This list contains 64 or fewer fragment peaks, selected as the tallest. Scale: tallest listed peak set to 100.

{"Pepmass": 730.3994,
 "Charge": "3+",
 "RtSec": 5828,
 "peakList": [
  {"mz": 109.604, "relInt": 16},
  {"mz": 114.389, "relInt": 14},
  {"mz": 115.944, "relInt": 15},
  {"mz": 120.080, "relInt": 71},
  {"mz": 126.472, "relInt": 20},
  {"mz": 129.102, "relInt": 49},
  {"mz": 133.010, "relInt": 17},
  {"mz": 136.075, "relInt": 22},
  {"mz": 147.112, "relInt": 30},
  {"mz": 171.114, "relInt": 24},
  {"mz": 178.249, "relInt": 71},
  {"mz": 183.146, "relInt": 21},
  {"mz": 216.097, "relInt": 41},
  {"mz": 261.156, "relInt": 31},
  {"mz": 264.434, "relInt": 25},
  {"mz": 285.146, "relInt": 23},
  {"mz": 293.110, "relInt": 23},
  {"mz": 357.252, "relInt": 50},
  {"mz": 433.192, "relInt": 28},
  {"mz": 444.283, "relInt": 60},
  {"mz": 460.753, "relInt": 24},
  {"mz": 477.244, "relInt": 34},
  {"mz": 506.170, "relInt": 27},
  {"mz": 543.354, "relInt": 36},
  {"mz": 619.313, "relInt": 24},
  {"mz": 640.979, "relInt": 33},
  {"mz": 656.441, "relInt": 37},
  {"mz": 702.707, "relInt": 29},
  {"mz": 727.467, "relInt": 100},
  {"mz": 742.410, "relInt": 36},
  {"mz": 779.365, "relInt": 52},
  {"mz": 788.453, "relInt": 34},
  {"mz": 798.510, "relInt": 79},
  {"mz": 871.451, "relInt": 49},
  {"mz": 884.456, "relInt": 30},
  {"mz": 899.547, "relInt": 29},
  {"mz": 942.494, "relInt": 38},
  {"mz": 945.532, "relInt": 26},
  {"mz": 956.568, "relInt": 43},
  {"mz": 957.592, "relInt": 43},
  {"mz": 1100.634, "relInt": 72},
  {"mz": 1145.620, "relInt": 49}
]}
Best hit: SKNGELLEAFGSGTAAIVSPIK (confident, 99%)
Precursor error: +1.1 ppm | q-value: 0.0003 | Precursor neutral mass: 2188.176 Da
Fragment annotation:
120.08	immonium F
129.10	y(1)-H2O
147.11	y(1)
357.25	y(3)
444.28	y(4)
543.35	y(5)
656.44	y(6)
727.47	y(7)
742.41	b(7)
798.51	y(8)
871.45	b(8)
899.55	y(9)
942.49	b(9)
956.57	y(10)
1100.63	y(12)

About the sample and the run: Conditions of this sample: organism: Saccharomyces cerevisiae. Digest: trypsin. Peptide fragmentation: HCD.